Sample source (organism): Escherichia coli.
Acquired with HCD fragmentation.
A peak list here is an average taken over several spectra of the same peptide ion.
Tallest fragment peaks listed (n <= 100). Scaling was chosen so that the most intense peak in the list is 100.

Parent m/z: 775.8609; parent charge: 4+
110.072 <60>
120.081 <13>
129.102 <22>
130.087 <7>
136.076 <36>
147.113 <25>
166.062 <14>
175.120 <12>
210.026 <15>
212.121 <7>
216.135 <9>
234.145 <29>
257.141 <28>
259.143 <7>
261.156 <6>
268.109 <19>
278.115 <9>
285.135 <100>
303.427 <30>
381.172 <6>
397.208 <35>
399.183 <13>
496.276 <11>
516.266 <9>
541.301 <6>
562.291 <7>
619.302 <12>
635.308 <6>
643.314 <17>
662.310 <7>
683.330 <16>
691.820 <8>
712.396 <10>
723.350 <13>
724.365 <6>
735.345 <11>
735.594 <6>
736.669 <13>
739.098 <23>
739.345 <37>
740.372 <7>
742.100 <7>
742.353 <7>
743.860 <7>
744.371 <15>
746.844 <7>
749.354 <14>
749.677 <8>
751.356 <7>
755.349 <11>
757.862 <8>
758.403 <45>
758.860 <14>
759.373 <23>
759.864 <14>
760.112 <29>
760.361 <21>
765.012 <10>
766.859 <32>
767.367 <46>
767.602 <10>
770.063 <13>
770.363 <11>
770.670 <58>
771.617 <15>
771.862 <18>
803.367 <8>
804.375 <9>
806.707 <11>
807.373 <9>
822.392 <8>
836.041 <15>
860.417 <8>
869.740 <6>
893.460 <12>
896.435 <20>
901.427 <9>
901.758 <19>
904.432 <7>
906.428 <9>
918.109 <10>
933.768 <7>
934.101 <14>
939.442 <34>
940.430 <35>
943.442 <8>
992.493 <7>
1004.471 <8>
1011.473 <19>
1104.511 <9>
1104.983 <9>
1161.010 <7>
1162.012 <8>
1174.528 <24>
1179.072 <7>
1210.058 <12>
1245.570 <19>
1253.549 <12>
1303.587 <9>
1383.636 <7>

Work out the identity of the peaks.
147.113	y1 +K
234.145	y2 +S
397.208	y3 +Y
496.276	y4 +V
896.435	y8
1011.473	y9 +N(+0.98)
1174.528	y10 +Y
1245.570	y11 +A
691.820	y12^2 +H
1104.511	y19^2
736.669	y19^3
1161.010	y20^2 +L
806.707	y21^3 +P
901.427	y24^3 +GNL
939.442	y25^3 +N
739.098	y26^4 +H
285.135	b2 +FH
399.183	b3 +N
683.330	b6 +GNL
893.460	b8 +PL
739.345	b13^2
803.367	b14^2 +Q
619.302	b16^3 +IH
1253.549	b22^2
836.041	b22^3
129.102	y1-H2O
130.087	y1-NH3
216.135	y2-H2O
822.392	y7-NH3
381.172	b3-H2O
257.141	a2
759.864	precursor-CH4SO^4
771.617	precursor-NH3^4
110.072	imm H
120.081	imm F
136.076	imm Y
760.112	precursor-CH4SO^4 13C
760.361	precursor-CH4SO^4 13C2
771.862	precursor-NH3^4 13C
901.758	y24^3 13C

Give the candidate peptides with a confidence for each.
FHNGNLPLHENGM(+15.99)QIHAYN(+0.98)GDEVVYSK (99%)